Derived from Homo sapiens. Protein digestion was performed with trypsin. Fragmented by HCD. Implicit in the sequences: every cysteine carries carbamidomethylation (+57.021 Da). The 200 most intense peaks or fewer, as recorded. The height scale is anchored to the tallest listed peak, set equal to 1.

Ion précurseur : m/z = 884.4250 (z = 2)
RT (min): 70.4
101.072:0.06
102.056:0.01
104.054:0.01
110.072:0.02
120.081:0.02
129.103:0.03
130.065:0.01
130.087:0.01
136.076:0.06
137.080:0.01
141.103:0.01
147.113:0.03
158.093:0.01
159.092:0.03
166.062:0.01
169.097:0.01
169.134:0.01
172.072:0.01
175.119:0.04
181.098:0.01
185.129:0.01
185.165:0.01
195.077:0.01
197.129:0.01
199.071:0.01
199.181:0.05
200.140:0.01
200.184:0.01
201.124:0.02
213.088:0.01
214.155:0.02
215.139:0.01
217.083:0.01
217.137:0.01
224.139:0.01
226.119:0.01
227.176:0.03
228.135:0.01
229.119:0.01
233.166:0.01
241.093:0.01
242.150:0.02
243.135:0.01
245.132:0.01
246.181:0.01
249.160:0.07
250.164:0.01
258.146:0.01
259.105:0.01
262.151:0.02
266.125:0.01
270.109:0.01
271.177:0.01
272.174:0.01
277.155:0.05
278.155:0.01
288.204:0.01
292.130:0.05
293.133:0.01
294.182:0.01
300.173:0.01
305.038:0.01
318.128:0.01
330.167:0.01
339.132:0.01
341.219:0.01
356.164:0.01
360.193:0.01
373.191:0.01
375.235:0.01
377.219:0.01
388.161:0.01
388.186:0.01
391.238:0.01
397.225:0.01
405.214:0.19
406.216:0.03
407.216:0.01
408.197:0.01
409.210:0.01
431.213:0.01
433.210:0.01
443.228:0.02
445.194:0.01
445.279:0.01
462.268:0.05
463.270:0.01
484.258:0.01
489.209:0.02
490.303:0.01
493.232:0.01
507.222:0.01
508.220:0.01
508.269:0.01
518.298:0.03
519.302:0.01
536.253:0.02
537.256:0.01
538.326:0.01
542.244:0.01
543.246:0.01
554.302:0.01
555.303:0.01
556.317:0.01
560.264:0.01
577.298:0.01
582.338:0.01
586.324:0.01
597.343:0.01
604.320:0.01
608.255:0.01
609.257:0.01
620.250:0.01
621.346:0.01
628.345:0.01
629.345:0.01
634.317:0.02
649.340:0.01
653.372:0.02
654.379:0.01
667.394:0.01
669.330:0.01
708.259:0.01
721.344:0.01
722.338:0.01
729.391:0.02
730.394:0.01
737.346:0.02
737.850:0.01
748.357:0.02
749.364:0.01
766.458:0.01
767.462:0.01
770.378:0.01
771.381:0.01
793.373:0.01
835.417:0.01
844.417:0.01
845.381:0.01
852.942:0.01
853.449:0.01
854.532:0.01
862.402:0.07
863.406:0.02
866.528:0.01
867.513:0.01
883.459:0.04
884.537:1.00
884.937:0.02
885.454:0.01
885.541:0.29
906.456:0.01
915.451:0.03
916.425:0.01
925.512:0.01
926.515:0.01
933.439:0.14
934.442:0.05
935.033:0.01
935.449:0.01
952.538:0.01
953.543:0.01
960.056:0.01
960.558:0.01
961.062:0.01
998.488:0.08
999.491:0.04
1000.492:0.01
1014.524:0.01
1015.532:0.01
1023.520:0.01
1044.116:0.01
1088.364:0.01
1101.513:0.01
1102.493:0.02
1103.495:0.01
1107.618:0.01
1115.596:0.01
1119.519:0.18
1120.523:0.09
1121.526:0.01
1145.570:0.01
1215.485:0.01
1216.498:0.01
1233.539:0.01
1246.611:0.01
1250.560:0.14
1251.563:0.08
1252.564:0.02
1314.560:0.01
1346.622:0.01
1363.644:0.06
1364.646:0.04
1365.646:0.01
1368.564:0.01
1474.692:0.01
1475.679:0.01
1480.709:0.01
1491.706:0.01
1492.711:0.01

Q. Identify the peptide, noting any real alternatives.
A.
1. IYQIMWANNGDSISR (99%)

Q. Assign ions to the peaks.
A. 175.119 y1, 262.151 y2, 375.235 y3, 462.268 y4, 577.298 y5, 634.317 y6, 748.357 y7, 862.402 y8, 933.439 y9, 1119.519 y10, 560.264 y10++, 1250.560 y11, 1363.644 y12, 1491.706 y13, 277.155 b2, 405.214 b3, 518.298 b4, 649.340 b5, 835.417 b6, 906.456 b7, 158.093 y1-NH3, 845.381 y8-NH3, 1101.513 y10-H2O, 1102.493 y10-NH3, 1233.539 y11-NH3, 1346.622 y12-NH3, 737.346 y13-H2O++, 388.186 b3-NH3, 249.160 a2, 377.219 a3, 490.303 a4, 621.346 a5, 172.072 internal-NG, 201.124 internal-SI, 214.155 internal-QI-CO, 217.137 internal-IM-CO, 242.150 internal-QI, 245.132 internal-IM, 292.130 internal-YQ, 318.128 internal-MW, 373.191 internal-QIM, 431.213 internal-IMW, 536.253 internal-YQIM, 101.072 immonium Q, 104.054 immonium M, 136.076 immonium Y, 159.092 immonium W, 137.080 immonium Y isotope, 250.164 a2 isotope, 278.155 b2 isotope, 293.133 internal-YQ isotope, 406.216 b3 isotope, 407.216 b3 2nd isotope, 463.270 y4 isotope, 519.302 b4 isotope, 537.256 internal-YQIM isotope, 737.850 y13-H2O++ isotope, 749.364 y7 isotope, 863.406 y8 isotope, 934.442 y9 isotope, 935.449 y9 2nd isotope, 1103.495 y10-NH3 isotope, 1120.523 y10 isotope, 1121.526 y10 2nd isotope, 1251.563 y11 isotope, 1252.564 y11 2nd isotope, 1364.646 y12 isotope, 1365.646 y12 2nd isotope, 1492.711 y13 isotope